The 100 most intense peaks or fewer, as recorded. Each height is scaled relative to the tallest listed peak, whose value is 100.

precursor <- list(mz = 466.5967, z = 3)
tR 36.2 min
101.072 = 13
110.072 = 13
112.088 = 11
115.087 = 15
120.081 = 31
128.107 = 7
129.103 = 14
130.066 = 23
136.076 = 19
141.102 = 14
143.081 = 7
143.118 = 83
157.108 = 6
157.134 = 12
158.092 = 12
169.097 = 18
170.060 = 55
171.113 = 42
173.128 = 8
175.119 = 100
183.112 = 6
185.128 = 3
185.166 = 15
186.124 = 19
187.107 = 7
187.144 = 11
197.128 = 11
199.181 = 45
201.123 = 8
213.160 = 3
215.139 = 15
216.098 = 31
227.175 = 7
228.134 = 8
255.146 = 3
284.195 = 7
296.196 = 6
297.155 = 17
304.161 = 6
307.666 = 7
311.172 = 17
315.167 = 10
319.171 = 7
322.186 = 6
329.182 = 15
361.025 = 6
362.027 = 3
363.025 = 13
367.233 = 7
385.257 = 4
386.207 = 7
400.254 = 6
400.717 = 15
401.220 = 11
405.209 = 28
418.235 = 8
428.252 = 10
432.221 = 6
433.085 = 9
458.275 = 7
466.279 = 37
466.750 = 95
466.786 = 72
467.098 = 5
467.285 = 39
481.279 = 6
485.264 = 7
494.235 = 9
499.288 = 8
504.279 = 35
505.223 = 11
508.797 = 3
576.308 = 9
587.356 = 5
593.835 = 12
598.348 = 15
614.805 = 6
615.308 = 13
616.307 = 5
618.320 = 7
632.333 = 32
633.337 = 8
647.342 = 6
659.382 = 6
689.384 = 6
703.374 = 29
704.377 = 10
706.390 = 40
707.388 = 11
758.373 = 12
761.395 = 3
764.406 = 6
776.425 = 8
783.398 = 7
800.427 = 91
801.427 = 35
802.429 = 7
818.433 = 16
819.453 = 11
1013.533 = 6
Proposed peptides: {"AVITNVPAQVTER": 0.99}
Elemental formula: C60H104N18O20; Monoisotopic mass: 1396.7674 Da; Error: +0.6 ppm; Explained intensity: 42%; Backbone bonds with an ion: 11 of 12; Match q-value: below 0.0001; Protein: Branched-chain amino acid transport system substrate-binding protein (FRAAL3391, Q0RKC3); Residues: 244-256
Assigned peaks: 175.12 is y(1); 304.16 is y(2); 405.21 is y(3); 504.28 is y(4); 632.33 is y(5); 703.37 is y(6); 800.43 is y(7); 400.72 is y(7)²⁺; 1013.53 is y(9); 171.11 is b(2); 284.20 is b(3); 499.29 is b(5); 157.11 is y(1)-H2O; 158.09 is y(1)-NH3; 615.31 is y(5)-NH3; 307.67 is y(5)-H2O²⁺; 783.40 is y(7)-NH3; 367.23 is b(4)-H2O; 481.28 is b(5)-H2O; 143.12 is a(2); 297.16 is int PAQ; 311.17 is int NVP; 315.17 is int TNV; 329.18 is int ITN; 428.25 is int VITN; 101.07 is immonium Q; 112.09 is immonium R-NH3; 401.22 is y(7)²⁺ M+1; 616.31 is y(5)-NH3 M+1; 633.34 is y(5) M+1; 704.38 is y(6) M+1; 801.43 is y(7) M+1; 802.43 is y(7) M+2

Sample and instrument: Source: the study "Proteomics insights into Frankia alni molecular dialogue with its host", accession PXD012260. The sample was sourced from Frankia alni ACN14a. Conditions of this sample: strain: ACN14a. The proteins underwent trypsin digestion. MS instrument: Q Exactive.